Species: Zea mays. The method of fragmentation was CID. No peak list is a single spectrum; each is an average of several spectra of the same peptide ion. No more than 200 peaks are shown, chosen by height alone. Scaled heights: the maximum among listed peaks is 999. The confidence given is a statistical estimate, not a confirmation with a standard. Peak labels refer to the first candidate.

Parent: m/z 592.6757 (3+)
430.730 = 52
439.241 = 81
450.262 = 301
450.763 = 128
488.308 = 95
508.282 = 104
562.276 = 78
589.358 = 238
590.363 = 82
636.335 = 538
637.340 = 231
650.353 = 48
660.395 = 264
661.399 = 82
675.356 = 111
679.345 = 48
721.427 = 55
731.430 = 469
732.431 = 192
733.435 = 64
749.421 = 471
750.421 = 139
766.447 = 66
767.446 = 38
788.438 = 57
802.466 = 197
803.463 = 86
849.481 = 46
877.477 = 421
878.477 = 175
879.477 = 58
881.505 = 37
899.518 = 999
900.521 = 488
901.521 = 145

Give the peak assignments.
488.308 y4
589.358 y5
660.395 y6
731.430 y7
802.466 y8
899.518 y9
450.262 y9++
508.282 b5
636.335 b6
749.421 b7
877.477 b8
439.241 b8++
881.505 y9-H2O
430.730 b8-NH3++
721.427 a7
849.481 a8
450.763 y9++ M+1
590.363 y5 M+1
637.340 b6 M+1
661.399 y6 M+1
732.431 y7 M+1
733.435 y7 M+2
750.421 b7 M+1
803.463 y8 M+1
878.477 b8 M+1
879.477 b8 M+2
900.521 y9 M+1
901.521 y9 M+2

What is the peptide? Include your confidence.
VVHTAQLQPAAATVITR (prob. 99%)

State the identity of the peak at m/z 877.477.
m/z 877.477 is labelled b8, which refers to the first 8 residues (VVHTAQLQ), charge 1+.

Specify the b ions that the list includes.
b5, b6, b7 and b8.

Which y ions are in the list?
y4, y5, y6, y7, y8 and y9.

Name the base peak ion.
That peak, m/z 899.518, is y9: the last 9 residues (PAAATVITR), charge 1+.